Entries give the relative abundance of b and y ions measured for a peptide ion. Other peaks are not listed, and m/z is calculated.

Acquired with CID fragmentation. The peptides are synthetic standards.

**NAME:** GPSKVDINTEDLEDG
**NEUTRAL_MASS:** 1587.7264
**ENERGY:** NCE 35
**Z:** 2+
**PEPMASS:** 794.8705
242.114(1) [b(3)+]
320.109(4) [y(3)+]
370.208(7) [b(4)+]
433.193(9) [y(4)+]
469.277(14) [b(5)+]
521.264(2) [b(10)++]
548.220(10) [y(5)+]
578.778(7) [b(11)++]
584.304(21) [b(6)+]
635.320(8) [b(12)++]
674.317(3) [y(12)++]
677.262(12) [y(6)+]
697.388(78) [b(7)+]
699.841(47) [b(13)++]
717.833(6) [y(13)++]
757.354(100) [b(14)++]
766.360(7) [y(14)++]
778.310(22) [y(7)+]
811.431(19) [b(8)+]
892.353(39) [y(8)+]
912.479(17) [b(9)+]
1005.437(13) [y(9)+]
1041.521(30) [b(10)+]
1120.464(6) [y(10)+]
1156.548(23) [b(11)+]
1219.532(5) [y(11)+]
1269.632(33) [b(12)+]
1347.627(2) [y(12)+]
1398.675(2) [b(13)+]

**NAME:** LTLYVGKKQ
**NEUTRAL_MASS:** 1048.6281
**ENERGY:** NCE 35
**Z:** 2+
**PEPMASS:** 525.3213
215.139(12) [b(2)+]
275.171(12) [y(2)+]
280.182(3) [y(5)++]
328.223(6) [b(3)+]
361.713(15) [y(6)++]
388.239(1) [b(7)++]
403.266(7) [y(3)+]
418.255(100) [y(7)++]
452.287(15) [b(8)++]
460.288(75) [y(4)+]
468.779(38) [y(8)++]
491.286(12) [b(4)+]
559.356(64) [y(5)+]
590.355(10) [b(5)+]
647.376(5) [b(6)+]
722.420(79) [y(6)+]
775.471(9) [b(7)+]
835.504(34) [y(7)+]
903.566(49) [b(8)+]
936.551(5) [y(8)+]

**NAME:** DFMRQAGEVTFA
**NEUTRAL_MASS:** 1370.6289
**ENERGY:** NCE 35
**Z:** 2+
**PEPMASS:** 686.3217
237.123(27) [y(2)+]
338.171(27) [y(3)+]
437.239(27) [y(4)+]
468.206(7) [b(8)++]
517.740(17) [b(9)++]
550.244(10) [b(4)+]
555.274(10) [y(10)++]
566.282(7) [y(5)+]
568.264(43) [b(10)++]
623.304(23) [y(6)+]
628.808(23) [y(11)++]
641.798(100) [b(11)++]
678.303(20) [b(5)+]
749.340(27) [b(6)+]
806.361(10) [b(7)+]
822.399(7) [y(8)+]
935.404(73) [b(8)+]
978.500(7) [y(9)+]
1034.472(100) [b(9)+]
1135.520(73) [b(10)+]

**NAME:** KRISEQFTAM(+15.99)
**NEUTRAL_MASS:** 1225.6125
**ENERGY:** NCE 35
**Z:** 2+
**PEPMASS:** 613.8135
237.090(25) [y(2)+]
285.203(7) [b(2)+]
338.138(14) [y(3)+]
398.287(8) [b(3)+]
445.248(3) [b(7)++]
485.206(22) [y(4)+]
495.772(22) [b(8)++]
531.291(100) [b(9)++]
549.766(8) [y(9)++]
742.308(37) [y(6)+]
829.340(2) [y(7)+]
889.489(51) [b(7)+]
942.424(7) [y(8)+]
990.537(31) [b(8)+]
1061.574(53) [b(9)+]
1098.525(5) [y(9)+]

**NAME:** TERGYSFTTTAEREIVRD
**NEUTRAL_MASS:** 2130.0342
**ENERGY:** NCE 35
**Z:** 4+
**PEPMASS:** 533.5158
290.146(11) [y(2)+]
329.845(11) [y(8)+++]
389.214(11) [y(3)+]
394.225(11) [y(6)++]
397.211(17) [y(10)+++]
421.196(17) [b(7)++]
430.893(28) [y(11)+++]
444.220(6) [b(4)+]
458.746(22) [y(7)++]
471.719(22) [b(8)++]
479.916(22) [y(12)+++]
494.265(56) [y(8)++]
500.907(17) [b(13)+++]
502.298(6) [y(4)+]
508.927(11) [y(13)+++]
522.243(33) [b(9)++]
544.788(67) [y(9)++]
572.767(6) [b(10)++]
595.312(100) [y(10)++]
607.283(17) [b(5)+]
608.286(11) [b(11)++]
634.322(17) [y(16)+++]
645.836(89) [y(11)++]
666.673(11) [b(17)+++]
672.807(11) [b(12)++]
677.336(11) [y(17)+++]
694.315(22) [b(6)+]
719.370(17) [y(12)++]
762.886(6) [y(13)++]
841.384(17) [b(7)+]

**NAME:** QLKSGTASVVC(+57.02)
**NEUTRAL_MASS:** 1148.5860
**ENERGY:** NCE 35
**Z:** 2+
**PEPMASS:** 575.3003
179.048(49) [y(1)+]
242.150(4) [b(2)+]
278.117(75) [y(2)+]
370.245(2) [b(3)+]
377.185(10) [y(3)+]
387.211(4) [b(8)++]
436.745(33) [b(9)++]
454.729(6) [y(9)++]
457.277(2) [b(4)+]
464.217(27) [y(4)+]
486.280(49) [b(10)++]
511.271(8) [y(10)++]
514.298(6) [b(5)+]
535.254(12) [y(5)+]
615.346(4) [b(6)+]
636.302(2) [y(6)+]
686.383(10) [b(7)+]
693.324(6) [y(7)+]
773.415(16) [b(8)+]
780.356(14) [y(8)+]
872.484(75) [b(9)+]
908.451(16) [y(9)+]
971.552(100) [b(10)+]
1021.535(2) [y(10)+]

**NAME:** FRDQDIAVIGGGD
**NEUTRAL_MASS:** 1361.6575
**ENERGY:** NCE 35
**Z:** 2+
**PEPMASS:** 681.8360
248.088(5) [y(3)+]
304.177(1) [b(2)+]
305.109(30) [y(4)+]
418.193(54) [y(5)+]
419.204(10) [b(3)+]
473.243(5) [b(8)++]
517.262(20) [y(6)+]
529.785(3) [b(9)++]
547.262(4) [b(4)+]
558.296(9) [b(10)++]
586.807(7) [b(11)++]
588.299(25) [y(7)+]
608.302(2) [y(12)++]
615.317(18) [b(12)++]
662.289(6) [b(5)+]
701.383(3) [y(8)+]
775.373(34) [b(6)+]
816.410(2) [y(9)+]
846.410(28) [b(7)+]
945.479(100) [b(8)+]
1058.563(90) [b(9)+]
1059.495(50) [y(11)+]
1115.584(12) [b(10)+]
1172.606(2) [b(11)+]